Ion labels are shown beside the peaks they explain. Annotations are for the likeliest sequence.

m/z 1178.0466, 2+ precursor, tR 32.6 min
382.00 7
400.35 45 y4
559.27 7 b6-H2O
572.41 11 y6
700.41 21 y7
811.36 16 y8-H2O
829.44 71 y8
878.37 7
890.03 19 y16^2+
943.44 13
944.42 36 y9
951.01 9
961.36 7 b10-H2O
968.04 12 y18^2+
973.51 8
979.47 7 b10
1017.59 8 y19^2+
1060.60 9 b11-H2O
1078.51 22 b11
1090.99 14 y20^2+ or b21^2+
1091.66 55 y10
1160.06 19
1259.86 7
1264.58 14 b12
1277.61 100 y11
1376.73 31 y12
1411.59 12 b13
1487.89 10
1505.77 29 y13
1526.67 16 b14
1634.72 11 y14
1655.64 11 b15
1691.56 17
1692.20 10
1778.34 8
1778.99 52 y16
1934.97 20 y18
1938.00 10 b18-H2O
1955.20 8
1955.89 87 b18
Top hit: SSFVGVSGEEVWFDEKGDAPGR - firm, 98%
Modified residues: none
Formula: C104H151N27O36
Precursor error: -1.2 ppm
Share of listed intensity explained: 86%
Bond coverage: 13 of 21
From protein: Metabotropic glutamate receptor 1 (Grm1, P97772)
Protein positions: 457-478
Organism: Mus musculus
Observed mass: 2354.079 Da
Order taken from the database: S1-F3, G5-V6, S7-G8, G17-D18, A19-R22

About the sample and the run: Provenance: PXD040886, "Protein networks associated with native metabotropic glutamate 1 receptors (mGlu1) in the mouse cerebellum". The sample analysed here came from Mus musculus. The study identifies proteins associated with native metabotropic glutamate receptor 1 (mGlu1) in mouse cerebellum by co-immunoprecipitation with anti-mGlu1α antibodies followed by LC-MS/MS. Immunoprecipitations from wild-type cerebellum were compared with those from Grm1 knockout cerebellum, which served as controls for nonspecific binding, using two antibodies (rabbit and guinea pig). Digestion: trypsin. Instrument and fragmentation method: LTQ Orbitrap, CID. The fragment scans are low resolution (about ±0.5 m/z).